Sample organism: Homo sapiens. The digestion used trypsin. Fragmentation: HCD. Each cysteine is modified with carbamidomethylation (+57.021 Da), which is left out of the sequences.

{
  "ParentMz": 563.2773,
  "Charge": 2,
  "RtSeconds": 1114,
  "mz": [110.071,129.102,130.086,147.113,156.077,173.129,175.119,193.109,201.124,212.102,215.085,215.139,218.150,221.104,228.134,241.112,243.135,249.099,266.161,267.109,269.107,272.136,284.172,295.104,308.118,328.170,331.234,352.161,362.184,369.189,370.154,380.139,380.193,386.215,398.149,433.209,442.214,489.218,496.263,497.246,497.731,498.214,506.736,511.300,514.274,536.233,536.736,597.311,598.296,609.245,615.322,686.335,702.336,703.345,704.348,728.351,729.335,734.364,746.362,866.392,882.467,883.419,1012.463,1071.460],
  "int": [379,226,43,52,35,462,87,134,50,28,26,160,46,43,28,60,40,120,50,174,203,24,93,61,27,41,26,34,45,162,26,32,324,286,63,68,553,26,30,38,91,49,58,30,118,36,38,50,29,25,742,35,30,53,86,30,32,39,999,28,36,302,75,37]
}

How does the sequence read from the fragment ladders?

For precursor m/z 563.2773 and charge 2+: neutral mass 1124.540 Da.

y series | from C-terminus | start H2O + H+ (19.018):
y1 175.119: +156.101 = R
y3 386.215: +211.096 = a gap consistent with N + P
y4 514.274: +128.059 = Q
y5 615.322: +101.048 = T
y6 746.362: +131.040 = M
y7 883.419: +137.057 = H
y8 1012.463: +129.044 = E
Delta (MH+ - last y): 113.08 = L/I

From a start of one proton (1.007), the b ions read from the N-terminal end:
b2 243.135: +242.128 = a gap consistent with E + L/I, or K + N
b3 380.193: +137.058 = H

Result: LEHMTQ[211.096 Da]R, incomplete where a mass is shown. Leu and Ile weigh the same, so both are written L.

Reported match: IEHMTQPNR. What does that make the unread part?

PN weighs 211.096, for the gap of 211.096.
Whole peptide: calculated 1124.540 Da, measured 1124.540.

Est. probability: 0.99
Marked peaks:
  175.119 y1
  386.215 y3
  514.274 y4
  615.322 y5
  746.362 y6
  883.419 y7
  442.214 y7²⁺
  1012.463 y8
  506.736 y8²⁺
  243.135 b2
  380.193 b3
  272.136 y2-NH3
  369.189 y3-NH3
  496.263 y4-H2O
  497.246 y4-NH3
  597.311 y5-H2O
  598.296 y5-NH3
  728.351 y6-H2O
  729.335 y6-NH3
  866.392 y7-NH3
  433.209 y7-H2O²⁺
  497.731 y8-H2O²⁺
  362.184 b3-H2O
  215.139 a2
  212.102 PN internal
  241.112 HM-CO internal
  249.099 EH-H2O internal
  267.109 EH internal
  269.107 HM internal
  370.154 HMT internal
  380.139 EHM-H2O internal
  398.149 EHM internal
  498.214 HMTQ internal
  110.071 Imm-H